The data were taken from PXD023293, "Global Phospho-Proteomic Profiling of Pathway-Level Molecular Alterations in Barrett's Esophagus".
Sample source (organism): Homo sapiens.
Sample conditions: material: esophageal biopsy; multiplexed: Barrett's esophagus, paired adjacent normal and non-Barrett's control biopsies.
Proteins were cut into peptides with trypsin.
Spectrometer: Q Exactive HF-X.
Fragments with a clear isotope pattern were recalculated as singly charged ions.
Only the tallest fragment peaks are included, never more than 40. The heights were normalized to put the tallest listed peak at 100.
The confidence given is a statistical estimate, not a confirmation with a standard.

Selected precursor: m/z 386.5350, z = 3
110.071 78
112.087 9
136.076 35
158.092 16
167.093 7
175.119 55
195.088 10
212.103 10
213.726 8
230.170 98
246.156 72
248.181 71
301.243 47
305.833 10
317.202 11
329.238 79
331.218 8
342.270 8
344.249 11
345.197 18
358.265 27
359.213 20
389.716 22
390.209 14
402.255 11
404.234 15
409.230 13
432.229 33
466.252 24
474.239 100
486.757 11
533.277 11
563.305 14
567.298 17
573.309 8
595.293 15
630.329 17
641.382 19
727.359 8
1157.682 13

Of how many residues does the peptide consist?
Its length is 8 residues.

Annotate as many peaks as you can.
imm H = 110.071, imm R-NH3 = 112.087, imm Y = 136.076, y1-NH3 = 158.092, y1 = 175.119, tag ion = 230.170, a1 = 317.202, b1 = 345.197, a2 = 404.234, y3 = 409.230, b2 = 432.229, y4 = 466.252, y5 = 563.305, a3 = 567.298, b3 = 595.293

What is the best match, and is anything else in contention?
[TMT6plex]-DSYPGPHR
Conf.: 0.99
Alternatives: none in contention

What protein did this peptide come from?
Zinc finger FYVE domain-containing protein 26 (ZFYVE26, Q68DK2), residues 655 to 662.

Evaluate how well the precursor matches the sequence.
The expected m/z is 386.5349, making the error +0.3 ppm.